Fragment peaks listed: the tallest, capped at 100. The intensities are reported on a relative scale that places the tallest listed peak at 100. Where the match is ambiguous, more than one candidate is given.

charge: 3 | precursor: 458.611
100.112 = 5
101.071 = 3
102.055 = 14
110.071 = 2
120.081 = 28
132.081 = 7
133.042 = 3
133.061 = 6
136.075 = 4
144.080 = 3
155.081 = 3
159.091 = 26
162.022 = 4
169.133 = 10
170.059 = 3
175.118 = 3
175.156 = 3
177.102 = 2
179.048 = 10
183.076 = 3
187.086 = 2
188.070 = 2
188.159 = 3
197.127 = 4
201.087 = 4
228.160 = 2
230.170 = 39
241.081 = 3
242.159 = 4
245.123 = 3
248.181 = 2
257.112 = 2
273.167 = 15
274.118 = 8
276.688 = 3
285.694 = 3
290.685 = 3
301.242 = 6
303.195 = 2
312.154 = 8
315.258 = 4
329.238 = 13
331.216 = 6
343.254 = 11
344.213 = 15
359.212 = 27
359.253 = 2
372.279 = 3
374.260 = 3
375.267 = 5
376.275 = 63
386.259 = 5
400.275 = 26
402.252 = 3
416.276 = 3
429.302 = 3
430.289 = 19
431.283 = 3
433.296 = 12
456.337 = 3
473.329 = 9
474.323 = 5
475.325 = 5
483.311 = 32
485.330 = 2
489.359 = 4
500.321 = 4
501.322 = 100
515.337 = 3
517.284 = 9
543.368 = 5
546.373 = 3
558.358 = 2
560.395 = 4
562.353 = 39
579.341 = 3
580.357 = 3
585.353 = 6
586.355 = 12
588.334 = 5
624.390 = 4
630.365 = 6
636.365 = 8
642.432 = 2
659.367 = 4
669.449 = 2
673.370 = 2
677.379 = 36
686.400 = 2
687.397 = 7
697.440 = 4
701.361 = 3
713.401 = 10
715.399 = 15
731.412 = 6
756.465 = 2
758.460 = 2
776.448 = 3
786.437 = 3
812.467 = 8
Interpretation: (+229.16)-VATPVDWK(+229.16) (99%)
Molecular formula: C59[13C]8H106N12[15N]2O16; Backbone bonds with an ion: 7 of 7; From protein: Peroxiredoxin-6 (PRDX6, Q5ZJF4); Location: 174-181; Neutral mass: 1372.811 Da; Residues whose order the peaks leave open: none
What each peak is: 501.322 b3, 376.275 y1, 230.170 whole tag, 562.353 y2, 677.379 y3, 483.311 b3-H2O, 159.091 Imm-W, 400.275 b2, 273.167 y2-NH3^2+, 329.238 b1, 169.133 internal PV-CO, 473.329 a3, 312.154 internal PVD, 812.467 b6, 301.242 a1, 659.367 y3-H2O, 197.127 internal PV, 697.440 b5, 776.448 y4, 372.279 a2, 669.449 a5

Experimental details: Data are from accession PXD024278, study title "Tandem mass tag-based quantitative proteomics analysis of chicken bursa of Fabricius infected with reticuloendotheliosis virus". Organism: Gallus gallus. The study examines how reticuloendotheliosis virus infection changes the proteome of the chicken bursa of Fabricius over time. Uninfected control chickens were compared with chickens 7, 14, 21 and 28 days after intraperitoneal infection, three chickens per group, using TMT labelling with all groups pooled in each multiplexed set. Recorded for this sample: strain: specific-pathogen-free chicken; material: bursa of Fabricius; fraction: 5. The digestion used trypsin. How were the spectra acquired? On Q Exactive Plus, using HCD.